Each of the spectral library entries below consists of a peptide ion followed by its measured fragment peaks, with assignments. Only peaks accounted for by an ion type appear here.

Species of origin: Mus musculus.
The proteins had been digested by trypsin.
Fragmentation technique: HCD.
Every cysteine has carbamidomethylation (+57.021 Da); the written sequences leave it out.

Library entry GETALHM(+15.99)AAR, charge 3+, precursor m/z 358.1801
102.055|418 <E immonium>
110.072|601 <H immonium>
159.077|1000 <a2>
175.119|307 <y1>
187.071|499 <b2>
269.148|778 <y5-64(2+)>
301.147|704 <y5(2+)>
317.193|310 <y3>
361.209|256 <y7-64(2+)>
393.208|379 <y7(2+)>
400.230|719 <y4-64>
411.733|489 <y8-64(2+)>
443.732|404 <y8(2+)>
464.229|333 <y4>
537.290|445 <y5-64>
601.288|351 <y5>
650.373|193 <y6-64>
714.371|88 <y6>
Probability: 99%

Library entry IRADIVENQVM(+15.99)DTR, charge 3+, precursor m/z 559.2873
101.071|82 <Q immonium>
102.055|225 <E immonium>
175.119|154 <y1>
243.109|105 <NQ internal>
276.167|747 <y2>
391.194|144 <y3>
456.256|404 <b4>
474.231|195 <y4-64>
538.229|508 <y4>
569.341|1000 <b5>
573.299|255 <y5-64>
637.297|385 <y5>
640.414|94 <a6>
668.409|776 <b6>
701.357|70 <y6-64>
765.358|85 <y6>
769.458|68 <a7>
797.452|484 <b7>
815.401|98 <y7-64>
879.400|112 <y7>
911.495|150 <b8>
944.442|67 <y8-64>
1008.440|76 <y8>
1039.552|134 <b9>
Probability: 99%